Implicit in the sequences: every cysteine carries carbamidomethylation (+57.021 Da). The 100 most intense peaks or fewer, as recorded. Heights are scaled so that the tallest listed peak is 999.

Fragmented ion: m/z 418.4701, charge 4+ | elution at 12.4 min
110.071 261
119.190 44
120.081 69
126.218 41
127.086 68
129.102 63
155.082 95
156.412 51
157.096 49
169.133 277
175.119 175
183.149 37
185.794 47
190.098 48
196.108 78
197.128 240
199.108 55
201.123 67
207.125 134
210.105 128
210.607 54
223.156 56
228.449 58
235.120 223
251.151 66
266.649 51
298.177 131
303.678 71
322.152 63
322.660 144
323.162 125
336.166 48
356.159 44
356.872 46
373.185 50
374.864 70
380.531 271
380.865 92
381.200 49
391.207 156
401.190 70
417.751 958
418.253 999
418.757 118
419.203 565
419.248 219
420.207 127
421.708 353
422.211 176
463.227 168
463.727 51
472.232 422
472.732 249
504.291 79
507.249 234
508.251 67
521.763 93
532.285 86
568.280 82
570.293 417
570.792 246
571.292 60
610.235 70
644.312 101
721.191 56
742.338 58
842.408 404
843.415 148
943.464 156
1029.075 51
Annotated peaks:
y1: 175.119
y5: 507.249
y6: 644.312
y6++: 322.660
y7++: 373.185
y8: 842.408
y8++: 421.708
y9: 943.464
y9++: 472.232
y10++: 521.763
y11++: 570.293
y11+++: 380.531
b4++: 210.105
b5: 532.285
b5++: 266.649
y9-H2O++: 463.227
b4-H2O: 401.190
a2: 157.096
a5: 504.291
internal PV-CO: 169.133
internal PV: 197.128
internal TP: 199.108
internal VT: 201.123
internal PH-CO: 207.125
internal HI-CO: 223.156
internal PH: 235.120
internal HI: 251.151
internal PVT: 298.177
internal SPH: 322.152
internal PTH: 336.166
Imm-H: 110.071
b4++ M+1: 210.607
y6++ M+1: 323.162
y11+++ M+1: 380.865
y11+++ M+2: 381.200
y8++ M+1: 422.211
y9-H2O++ M+1: 463.727
y9++ M+1: 472.732
y5 M+1: 508.251
y11++ M+1: 570.792
y11++ M+2: 571.292
y8 M+1: 843.415
Ranked matches:
#1 PSPHIPVTPTHGTSSR, probability 0.99
Precursor error: -1.4 ppm
Backbone bonds with an ion: 9 of 15
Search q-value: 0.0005
Measured neutral mass: 1669.851 Da
Peptide ends: one end was not made by the enzyme
Order not fixed by the main ion series: P1-H4, G12-S15

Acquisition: The specimen is from Rattus norvegicus. Experimental condition: material: decellularized polycaprolactone fiber reinforced biotube. Digestion of the proteins employed trypsin. Fragmentation: HCD; instrument: Orbitrap Fusion.